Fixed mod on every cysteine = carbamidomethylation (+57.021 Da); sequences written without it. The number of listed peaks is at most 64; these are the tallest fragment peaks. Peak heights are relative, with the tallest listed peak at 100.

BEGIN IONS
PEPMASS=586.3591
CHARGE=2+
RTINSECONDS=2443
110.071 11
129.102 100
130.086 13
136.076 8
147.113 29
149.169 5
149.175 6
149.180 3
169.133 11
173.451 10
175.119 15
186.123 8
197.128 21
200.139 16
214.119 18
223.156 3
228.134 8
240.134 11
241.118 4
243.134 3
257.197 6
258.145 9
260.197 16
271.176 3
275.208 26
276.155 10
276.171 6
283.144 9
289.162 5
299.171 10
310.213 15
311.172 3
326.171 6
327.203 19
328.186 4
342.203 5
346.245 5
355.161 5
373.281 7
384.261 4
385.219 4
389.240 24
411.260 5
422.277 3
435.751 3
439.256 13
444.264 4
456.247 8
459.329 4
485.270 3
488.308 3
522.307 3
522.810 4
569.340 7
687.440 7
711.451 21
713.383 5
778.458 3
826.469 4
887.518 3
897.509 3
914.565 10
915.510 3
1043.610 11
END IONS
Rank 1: KENIVEIAKK
Confidence: high
Not ruled out: none close
Modifications: none; Mass error: +5.5 ppm; Source protein: Formate--tetrahydrofolate ligase (fhs, Q8RHF4); Position in protein: 12-21; Species: Fusobacterium nucleatum; Residues whose order the peaks leave open: N3-I4, V5-E6
Assignments: 129.102 (y_1-H2O+) | 130.086 (y_1-NH3+) | 147.113 (y_1+) | 240.134 (b_2-H2O+) | 241.118 (b_2-NH3+) | 257.197 (y_2-H2O+) | 258.145 (b_2+) | 275.208 (y_2+) | 327.203 (internal NIV) | 342.203 (internal IVE) | 346.245 (y_3+) | 355.161 (b_3-NH3+) | 456.247 (internal ENIV) | 459.329 (y_4+) | 485.270 (b_4+) | 522.307 (y_9++) | 522.810 (y_9++ isotope) | 687.440 (y_6+) | 713.383 (b_6+) | 826.469 (b_7+) | 897.509 (b_8+) | 914.565 (y_8+) | 1043.610 (y_9+)

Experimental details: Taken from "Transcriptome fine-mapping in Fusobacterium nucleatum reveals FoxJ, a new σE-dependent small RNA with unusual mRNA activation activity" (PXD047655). This sample is of Fusobacterium nucleatum subsp. nucleatum ATCC 23726 origin. Experimental condition: strain: ATCC 23726; material: cells; genome: NZ_CP028109.1. Cleavage enzyme: trypsin. The mass spectrometer used was Orbitrap Fusion, with HCD as the fragmentation method.